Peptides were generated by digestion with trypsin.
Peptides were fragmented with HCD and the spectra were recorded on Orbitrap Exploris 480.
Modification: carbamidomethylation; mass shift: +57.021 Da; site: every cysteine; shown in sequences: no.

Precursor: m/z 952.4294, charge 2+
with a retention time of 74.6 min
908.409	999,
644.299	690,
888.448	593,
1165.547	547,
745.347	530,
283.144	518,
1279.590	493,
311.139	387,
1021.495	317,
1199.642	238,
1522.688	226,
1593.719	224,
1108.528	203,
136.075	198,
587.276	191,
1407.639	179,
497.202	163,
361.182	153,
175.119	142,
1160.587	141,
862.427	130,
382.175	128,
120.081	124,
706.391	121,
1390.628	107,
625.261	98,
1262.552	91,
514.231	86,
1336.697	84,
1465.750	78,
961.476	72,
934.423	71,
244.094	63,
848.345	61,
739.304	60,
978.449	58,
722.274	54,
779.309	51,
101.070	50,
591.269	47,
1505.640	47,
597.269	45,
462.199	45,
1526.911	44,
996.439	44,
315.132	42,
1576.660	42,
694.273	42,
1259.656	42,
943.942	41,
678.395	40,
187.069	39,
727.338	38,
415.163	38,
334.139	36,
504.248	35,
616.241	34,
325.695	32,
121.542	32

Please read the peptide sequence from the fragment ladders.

Taking the precursor at m/z 952.4294 with its charge of 2+, we get a neutral mass of 1902.844 Da.

Reading from the C-terminal end, the y series starts at water plus a proton (19.018):
y1 175.119: +156.101 = R
y? 361.182: +186.063 = a gap (could be W, or A + D, or E + G, in either order)
y? 587.276: +226.094 = a gap (could be E + P, in either order)
y? 644.299: +57.023 = G
y? 745.347: +101.048 = T
y? 908.409: +163.062 = Y
y? 1021.495: +113.086 = L/I
y? 1108.528: +87.033 = S
y? 1165.547: +57.019 = G
y? 1279.590: +114.043 = N
y? 1407.639: +128.049 = Q
y? 1593.719: +186.080 = a gap (could be W, or A + D, or E + G, in either order)
From the last y ion to the whole peptide (MH+): 310.13 = a gap (could be F + Y, in either order)

b ladder (N-terminus first), start = proton (1.007):
b2 311.139: +310.132 = a gap (could be F + Y, in either order)
b3 382.175: +71.036 = A
b4 497.202: +115.027 = D
b5 625.261: +128.059 = Q
b6 739.304: +114.043 = N
b? 996.439: +257.135 = a gap (could be A + W, or E + K, or R + T, in either order)

Together the steps give <310.132>ADQNGSLYTG<226.094><186.063>R, with each open stretch written as its mass. I and L are not distinguished.

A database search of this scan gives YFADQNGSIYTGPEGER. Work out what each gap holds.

310.132 = YF (calculated 310.132)
226.094 = PE (calculated 226.095)
186.063 = GE (calculated 186.064)
Whole peptide: calculated 1902.838 Da, measured 1902.844.

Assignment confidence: 99%
Interpreted peaks:
101.070 → imm. Q
120.081 → imm. F
136.075 → imm. Y
175.119 → y1
187.069 → int(AD)
244.094 → int(DQ)
283.144 → a2
311.139 → b2
315.132 → int(ADQ)
334.139 → int(FAD)
361.182 → y3
382.175 → b3
462.199 → int(FADQ)
497.202 → b4
587.276 → y5
597.269 → a5
625.261 → b5
644.299 → y6
722.274 → b6-NH3
727.338 → y7-H2O
739.304 → b6
745.347 → y7
908.409 → y8
996.439 → b9
1021.495 → y9
1108.528 → y10
1165.547 → y11
1279.590 → y12
1390.628 → y13-NH3
1407.639 → y13
1505.640 → y14-NH3
1522.688 → y14
1593.719 → y15